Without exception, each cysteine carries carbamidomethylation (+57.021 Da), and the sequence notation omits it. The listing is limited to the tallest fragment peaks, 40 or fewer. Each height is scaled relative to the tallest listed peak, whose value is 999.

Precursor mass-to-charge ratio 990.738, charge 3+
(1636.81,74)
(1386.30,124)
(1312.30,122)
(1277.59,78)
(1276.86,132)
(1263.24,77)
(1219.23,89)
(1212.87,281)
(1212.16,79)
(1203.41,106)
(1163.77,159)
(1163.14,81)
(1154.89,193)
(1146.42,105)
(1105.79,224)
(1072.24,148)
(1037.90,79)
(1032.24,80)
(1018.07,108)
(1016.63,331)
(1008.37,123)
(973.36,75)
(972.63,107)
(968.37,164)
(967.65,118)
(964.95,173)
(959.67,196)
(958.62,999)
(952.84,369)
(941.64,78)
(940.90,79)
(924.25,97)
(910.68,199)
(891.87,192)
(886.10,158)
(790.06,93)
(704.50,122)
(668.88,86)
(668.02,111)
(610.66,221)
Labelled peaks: none made
First choice: no confident match

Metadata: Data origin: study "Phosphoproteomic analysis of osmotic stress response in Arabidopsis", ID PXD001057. Taxonomy: Arabidopsis thaliana. Sample details: strain: Columbia-0; genotype: wild type; time: 10 d growth, 5 min treatment; medium: modified Murashige and Skoog liquid medium with 1% sucrose; extract: soluble fraction, phosphopeptides enriched by TiO2; fraction: SCX fraction 8. Spectra from LTQ Orbitrap. Fragment masses are of low resolution, good to about 0.5 m/z.